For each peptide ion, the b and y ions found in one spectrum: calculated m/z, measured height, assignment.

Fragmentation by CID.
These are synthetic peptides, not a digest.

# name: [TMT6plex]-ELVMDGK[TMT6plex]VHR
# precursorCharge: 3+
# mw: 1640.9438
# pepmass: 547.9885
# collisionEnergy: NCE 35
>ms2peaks
(175.1190, 12) = y1+
(312.1779, 5) = y2+
(359.2128, 7) = b1+
(411.2463, 3) = y3+
(413.2664, 100) = y5++
(470.7799, 4) = y6++
(472.2969, 5) = b2+
(536.3002, 4) = y7++
(571.3653, 7) = b3+
(585.8344, 6) = y8++
(616.3597, 14) = b7++
(642.3764, 12) = y9++
(665.8939, 24) = b8++
(702.4058, 3) = b4+
(734.4233, 71) = b9++
(817.4327, 53) = b5+
(825.5256, 2) = y5+
(940.5526, 2) = y6+
(1330.7805, 1) = b8+

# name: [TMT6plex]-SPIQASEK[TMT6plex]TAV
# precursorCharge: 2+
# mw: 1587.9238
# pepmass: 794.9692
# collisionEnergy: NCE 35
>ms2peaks
(317.2022, 39) = b1+
(388.7394, 2) = y5++
(414.2550, 1) = b2+
(527.3391, 18) = b3+
(531.8033, 1) = y8++
(588.3453, 1) = y9++
(636.8717, 19) = y10++
(647.4290, 36) = y4+
(650.3873, 58) = b8++
(655.3976, 30) = b4+
(700.9111, 83) = b9++
(726.4348, 22) = b5+
(736.4297, 84) = b10++
(776.4716, 24) = y5+
(813.4668, 6) = b6+
(863.5035, 38) = y6+
(934.5406, 43) = y7+
(942.5094, 24) = b7+
(1062.5992, 27) = y8+
(1175.6833, 7) = y9+
(1272.7361, 100) = y10+

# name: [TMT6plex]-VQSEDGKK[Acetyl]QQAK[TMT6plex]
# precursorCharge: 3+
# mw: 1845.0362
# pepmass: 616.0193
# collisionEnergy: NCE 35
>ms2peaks
(288.1894, 2) = y3++
(329.2386, 2) = b1+
(352.2186, 7) = y4++
(376.2757, 55) = y1+
(437.2714, 19) = y5++
(447.3128, 86) = y2+
(457.2972, 3) = b2+
(487.2612, 10) = b7++
(501.3189, 7) = y6++
(529.8296, 9) = y7++
(544.3292, 4) = b3+
(572.3140, 59) = b8++
(575.3714, 100) = y3+
(587.3431, 15) = y8++
(636.3433, 57) = b9++
(651.8644, 2) = y9++
(673.3718, 7) = b4+
(695.3804, 2) = y10++
(700.3726, 62) = b10++
(703.4300, 56) = y4+
(735.8911, 27) = b11++
(759.4097, 4) = y11++
(788.3987, 4) = b5+
(845.4202, 10) = b6+
(873.5355, 19) = y5+
(973.5152, 13) = b7+
(1001.6305, 1) = y6+
(1058.6520, 3) = y7+
(1143.6207, 6) = b8+
(1271.6793, 1) = b9+

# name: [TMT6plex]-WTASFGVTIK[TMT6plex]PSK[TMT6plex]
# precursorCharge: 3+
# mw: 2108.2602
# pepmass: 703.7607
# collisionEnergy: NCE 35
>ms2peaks
(376.2757, 22) = y1+
(416.2495, 7) = b1+
(459.3128, 11) = y4++
(463.3078, 4) = y2+
(515.8549, 6) = y5++
(517.2972, 5) = b2+
(560.3605, 46) = y3+
(566.3787, 16) = y6++
(588.3343, 7) = b3+
(615.9129, 3) = y7++
(644.4236, 8) = y8++
(675.3663, 100) = b4+
(717.9579, 4) = y9++
(761.4739, 18) = y10++
(775.4608, 60) = b10++
(796.9924, 6) = y11++
(822.4348, 5) = b5+
(823.9872, 3) = b11++
(847.5163, 22) = y12++
(867.5032, 4) = b12++
(879.4562, 8) = b6+
(917.6184, 12) = y4+
(978.5247, 27) = b7+
(1030.7025, 4) = y5+
(1079.5723, 4) = b8+
(1131.7501, 3) = y6+
(1192.6564, 3) = b9+
(1287.8401, 2) = y8+

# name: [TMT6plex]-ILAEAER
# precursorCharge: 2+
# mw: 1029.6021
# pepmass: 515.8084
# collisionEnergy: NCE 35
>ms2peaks
(175.1190, 38) = y1+
(304.1616, 2) = y2+
(343.2543, 33) = b1+
(344.6848, 4) = y6++
(375.1987, 68) = y3+
(456.3383, 23) = b2+
(504.2412, 5) = y4+
(527.3754, 22) = b3+
(575.2784, 17) = y5+
(656.4180, 100) = b4+
(688.3624, 55) = y6+
(727.4551, 42) = b5+
(856.4977, 72) = b6+

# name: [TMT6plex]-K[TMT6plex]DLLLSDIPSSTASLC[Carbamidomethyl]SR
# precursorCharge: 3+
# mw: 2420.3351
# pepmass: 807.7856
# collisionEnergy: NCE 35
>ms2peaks
(351.7312, 9) = b2++
(408.2732, 3) = b3++
(464.8152, 8) = b4++
(521.3572, 9) = b5++
(533.2533, 6) = y10++
(564.8733, 4) = b6++
(622.2977, 100) = y5+
(678.9288, 49) = b8++
(693.3348, 3) = y6+
(727.4551, 2) = b9++
(770.9712, 2) = b10++
(794.3825, 3) = y7+
(865.0110, 1) = b12++
(881.4146, 4) = y8+
(900.5296, 2) = b13++
(928.6232, 1) = b4+
(944.0456, 1) = b14++
(968.4466, 4) = y9+
(1041.7073, 1) = b5+
(1065.4994, 49) = y10+
(1124.1190, 1) = b17++
(1178.5834, 8) = y11+
(1243.7662, 3) = b7+
(1293.6104, 2) = y12+
(1356.8502, 5) = b8+
(1380.6423, 2) = y13+

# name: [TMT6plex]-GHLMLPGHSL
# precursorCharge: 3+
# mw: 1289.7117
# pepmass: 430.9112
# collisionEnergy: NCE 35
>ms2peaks
(212.6289, 3) = b2++
(219.1339, 8) = y2+
(255.6372, 12) = y5++
(269.1710, 48) = b3++
(287.1917, 2) = b1+
(312.1792, 6) = y6++
(334.6912, 100) = b4++
(356.1928, 3) = y3+
(377.6995, 18) = y7++
(391.2332, 78) = b5++
(413.2143, 21) = y4+
(424.2506, 27) = b2+
(434.2415, 1) = y8++
(439.7596, 1) = b6++
(468.2704, 10) = b7++
(510.2671, 78) = y5+
(536.7998, 15) = b8++
(537.3347, 45) = b3+
(580.3158, 2) = b9++
(623.3511, 33) = y6+
(668.3751, 19) = b4+
(754.3916, 8) = y7+
(781.4592, 9) = b5+

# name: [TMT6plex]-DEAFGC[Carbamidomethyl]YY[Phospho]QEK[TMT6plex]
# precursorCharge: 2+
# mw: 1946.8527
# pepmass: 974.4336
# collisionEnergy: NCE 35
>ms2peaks
(345.1971, 61) = b1+
(376.2757, 50) = y1+
(474.2397, 82) = b2+
(505.3183, 14) = y2+
(520.2386, 2) = y5++
(545.2769, 61) = b3+
(600.2539, 2) = y6++
(633.3769, 20) = y3+
(692.3453, 83) = b4+
(702.2988, 2) = y8++
(749.3668, 27) = b5+
(876.4066, 45) = y4+
(909.3974, 26) = b6+
(1039.4698, 30) = y5+
(1072.4607, 19) = b7+
(1199.5005, 10) = y6+
(1256.5220, 100) = y7+
(1315.4904, 12) = b8+
(1403.5905, 58) = y8+
(1443.5490, 15) = b9+
(1474.6276, 49) = y9+
(1572.5916, 40) = b10+
(1603.6702, 19) = y10+

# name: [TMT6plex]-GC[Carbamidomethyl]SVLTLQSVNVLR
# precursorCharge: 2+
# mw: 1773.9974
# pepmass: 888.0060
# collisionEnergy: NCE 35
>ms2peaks
(287.1917, 8) = b1+
(288.2030, 4) = y2+
(387.2714, 5) = y3+
(447.2223, 28) = b2+
(464.7823, 1) = y8++
(501.3144, 33) = y4+
(515.3062, 9) = y9++
(534.2543, 43) = b3+
(571.8482, 5) = y10++
(600.3828, 17) = y5+
(621.3824, 20) = y11++
(633.3228, 81) = b4+
(664.8984, 1) = y12++
(687.4148, 47) = y6+
(746.4068, 91) = b5+
(815.4734, 57) = y7+
(847.4545, 77) = b6+
(928.5574, 48) = y8+
(960.5386, 33) = b7+
(1029.6051, 100) = y9+
(1088.5972, 60) = b8+
(1142.6892, 95) = y10+
(1175.6292, 25) = b9+
(1241.7576, 31) = y11+
(1274.6976, 17) = b10+
(1328.7897, 37) = y12+
(1388.7405, 13) = b11+
(1487.8090, 23) = b12+
(1488.8203, 31) = y13+
(1600.8929, 33) = b13+

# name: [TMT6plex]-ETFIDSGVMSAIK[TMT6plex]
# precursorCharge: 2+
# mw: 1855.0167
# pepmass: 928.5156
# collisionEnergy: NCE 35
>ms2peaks
(359.2128, 12) = b1+
(376.2757, 30) = y1+
(460.2605, 10) = b2+
(489.3598, 15) = y2+
(560.3969, 11) = y3+
(607.3289, 24) = b3+
(647.4290, 19) = y4+
(720.4130, 22) = b4+
(778.4694, 22) = y5+
(835.4399, 100) = b5+
(877.5378, 6) = y6+
(922.4719, 2) = b6+
(934.5593, 7) = y7+
(979.4934, 10) = b7+
(1021.5913, 83) = y8+
(1078.5618, 18) = b8+
(1136.6183, 27) = y9+
(1209.6023, 13) = b9+
(1249.7024, 12) = y10+
(1296.6343, 7) = b10+
(1367.6714, 8) = b11+
(1396.7708, 8) = y11+
(1480.7555, 19) = b12+
(1497.8185, 13) = y12+

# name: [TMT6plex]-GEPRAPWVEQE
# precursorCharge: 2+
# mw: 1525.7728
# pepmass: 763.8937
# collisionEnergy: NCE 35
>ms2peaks
(276.1190, 2) = y2+
(287.1917, 8) = b1+
(370.7163, 2) = b5++
(405.1616, 1) = y3+
(416.2343, 63) = b2+
(419.2426, 1) = b6++
(504.2300, 4) = y4+
(512.2823, 15) = b7++
(513.2870, 3) = b3+
(561.8165, 14) = b8++
(620.8015, 4) = y10++
(626.3378, 99) = b9++
(669.3881, 16) = b4+
(690.3093, 88) = y5+
(740.4252, 12) = b5+
(787.3621, 10) = y6+
(837.4780, 5) = b6+
(858.3992, 7) = y7+
(1014.5003, 2) = y8+
(1023.5573, 11) = b7+
(1111.5531, 100) = y9+
(1122.6257, 16) = b8+
(1240.5957, 2) = y10+
(1251.6683, 16) = b9+
(1379.7269, 1) = b10+